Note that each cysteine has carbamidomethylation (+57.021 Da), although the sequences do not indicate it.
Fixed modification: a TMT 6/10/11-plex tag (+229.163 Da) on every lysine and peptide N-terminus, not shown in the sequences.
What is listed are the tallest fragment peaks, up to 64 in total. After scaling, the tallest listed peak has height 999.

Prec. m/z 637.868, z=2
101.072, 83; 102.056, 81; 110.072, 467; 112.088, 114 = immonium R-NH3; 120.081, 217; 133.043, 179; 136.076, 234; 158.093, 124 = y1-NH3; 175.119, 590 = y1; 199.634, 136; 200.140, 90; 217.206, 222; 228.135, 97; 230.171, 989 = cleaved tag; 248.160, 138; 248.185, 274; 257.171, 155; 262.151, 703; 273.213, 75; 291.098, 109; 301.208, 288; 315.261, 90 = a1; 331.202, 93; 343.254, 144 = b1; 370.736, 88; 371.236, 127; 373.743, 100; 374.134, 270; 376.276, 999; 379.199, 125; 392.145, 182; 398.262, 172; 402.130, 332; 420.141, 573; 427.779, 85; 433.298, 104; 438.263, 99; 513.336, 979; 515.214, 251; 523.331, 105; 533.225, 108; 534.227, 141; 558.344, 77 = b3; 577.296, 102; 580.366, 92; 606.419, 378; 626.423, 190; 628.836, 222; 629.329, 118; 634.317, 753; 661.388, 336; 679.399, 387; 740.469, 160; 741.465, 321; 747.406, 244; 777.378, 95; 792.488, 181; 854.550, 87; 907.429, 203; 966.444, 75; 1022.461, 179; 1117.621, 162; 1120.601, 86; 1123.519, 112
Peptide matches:
* LNTILNSDR (very likely)
Formula: C51[13C]4H96N15[15N]O18; Intensity explained: 14%; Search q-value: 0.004; Measured neutral mass: 1273.721 Da

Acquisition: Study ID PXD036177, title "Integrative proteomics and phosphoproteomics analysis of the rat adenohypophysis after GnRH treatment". The sample derives from Rattus norvegicus. Enzyme: trypsin. The measurements used Q Exactive HF as the mass spectrometer and HCD for fragmentation.